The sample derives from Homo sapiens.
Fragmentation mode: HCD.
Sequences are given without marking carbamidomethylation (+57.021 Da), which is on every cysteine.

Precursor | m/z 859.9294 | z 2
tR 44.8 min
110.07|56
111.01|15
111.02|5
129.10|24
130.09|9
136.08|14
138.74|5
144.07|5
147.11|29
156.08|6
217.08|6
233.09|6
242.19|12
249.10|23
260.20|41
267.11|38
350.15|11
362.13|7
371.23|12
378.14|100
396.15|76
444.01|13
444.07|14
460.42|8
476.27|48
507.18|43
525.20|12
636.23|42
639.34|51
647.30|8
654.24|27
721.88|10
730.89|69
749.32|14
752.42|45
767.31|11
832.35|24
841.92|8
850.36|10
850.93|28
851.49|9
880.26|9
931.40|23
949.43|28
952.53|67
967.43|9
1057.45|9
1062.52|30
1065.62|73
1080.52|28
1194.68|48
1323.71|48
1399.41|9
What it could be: {"Q[+0.9840]EHEELTVLYSELK": "99%"}
Elemental formula: C76H119N17O28
Calculated mass: 1717.8410 Da
Precursor error: +1.9 ppm
Bonds covered: 11 of 13
Protein: Fc receptor-like protein 3 (FCRL3, Q96P31)
Taxon: Homo sapiens
Measured neutral mass: 1717.844 Da
Labelled peaks:
147.11,y1
260.20,y2
476.27,y4
639.34,y5
752.42,y6
851.49,y7
952.53,y8
1065.62,y9
1194.68,y10
1323.71,y11
730.89,y12^2+
396.15,b3
525.20,b4
654.24,b5
1080.52,b9
129.10,y1-H2O
130.09,y1-NH3
242.19,y2-H2O
371.23,y3-H2O
721.88,y12-H2O^2+
378.14,b3-H2O
507.18,b4-H2O
636.23,b5-H2O
749.32,b6-H2O
850.36,b7-H2O
949.43,b8-H2O
1062.52,b9-H2O
850.93,prec-H2O^2+
217.08,internal-SE
249.10,internal-EH-H2O
267.11,internal-EH
110.07,imm(H)
136.08,imm(Y)